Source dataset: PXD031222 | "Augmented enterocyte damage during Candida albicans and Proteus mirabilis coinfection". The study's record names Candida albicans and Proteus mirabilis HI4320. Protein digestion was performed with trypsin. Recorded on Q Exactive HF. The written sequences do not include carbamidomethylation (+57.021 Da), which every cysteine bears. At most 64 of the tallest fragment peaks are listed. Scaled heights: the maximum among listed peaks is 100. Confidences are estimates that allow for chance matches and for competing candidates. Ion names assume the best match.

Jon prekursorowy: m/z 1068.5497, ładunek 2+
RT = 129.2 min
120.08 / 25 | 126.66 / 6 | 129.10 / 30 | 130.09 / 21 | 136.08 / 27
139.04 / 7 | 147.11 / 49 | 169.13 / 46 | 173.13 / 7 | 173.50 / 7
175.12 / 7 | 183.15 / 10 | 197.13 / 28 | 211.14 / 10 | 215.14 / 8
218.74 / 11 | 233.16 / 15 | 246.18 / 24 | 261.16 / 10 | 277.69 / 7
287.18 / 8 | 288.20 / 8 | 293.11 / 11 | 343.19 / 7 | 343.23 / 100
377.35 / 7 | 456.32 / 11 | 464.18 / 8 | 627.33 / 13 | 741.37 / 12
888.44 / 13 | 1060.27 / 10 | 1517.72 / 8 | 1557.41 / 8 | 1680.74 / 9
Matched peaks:
- 120.08: imm(F)
- 129.10: y1-H2O
- 130.09: y1-NH3
- 136.08: imm(Y)
- 147.11: y1
- 169.13: internal PV-CO
- 183.15: internal LP-CO
- 197.13: internal PV
- 211.14: internal LP
- 233.16: a2
- 246.18: y2
- 261.16: b2
- 293.11: internal YE
- 343.23: y3
- 456.32: y4
- 627.33: b6
- 741.37: b7
- 888.44: b8
- 1517.72: b13
Putative IDs:
1. IFTGAHNFHSIYEYLPVK (prob. 99%)
PTMs: none; Elemental formula: C103H146N24O26; Theoretical neutral mass: 2135.0840 Da; Explained intensity: 79%; Cleavages seen: 9 of 17; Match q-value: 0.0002; Protein's organism: Proteus mirabilis; Precursor neutral mass: 2135.085 Da; Specificity: one end was not made by the enzyme; Residues the ladder does not order: I1-F2, T3-H6, H9-E13